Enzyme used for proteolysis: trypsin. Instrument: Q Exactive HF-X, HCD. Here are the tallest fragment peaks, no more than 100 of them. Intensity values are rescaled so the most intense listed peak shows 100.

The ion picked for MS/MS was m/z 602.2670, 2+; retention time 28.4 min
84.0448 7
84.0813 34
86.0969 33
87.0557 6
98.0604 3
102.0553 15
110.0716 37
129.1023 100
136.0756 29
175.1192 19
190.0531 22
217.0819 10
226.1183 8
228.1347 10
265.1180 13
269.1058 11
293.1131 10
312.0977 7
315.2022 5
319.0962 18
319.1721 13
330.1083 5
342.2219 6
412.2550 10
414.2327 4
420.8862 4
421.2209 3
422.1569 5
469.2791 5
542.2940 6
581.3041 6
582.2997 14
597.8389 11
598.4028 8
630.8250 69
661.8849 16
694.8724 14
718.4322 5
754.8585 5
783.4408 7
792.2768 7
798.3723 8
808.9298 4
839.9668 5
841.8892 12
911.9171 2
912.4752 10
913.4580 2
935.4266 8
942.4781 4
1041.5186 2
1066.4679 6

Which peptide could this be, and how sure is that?
HMDGMYGPPAK
Reliability: 0.99

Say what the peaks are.
129.1023 -> y1-H2O, 110.0716 -> imm. H, 84.0813 -> imm. K-NH3, 136.0756 -> imm. Y, 269.1058 -> b2, 412.2550 -> y4, 935.4266 -> y9, 792.2768 -> b7, 1066.4679 -> y10, 315.2022 -> y3, 469.2791 -> y5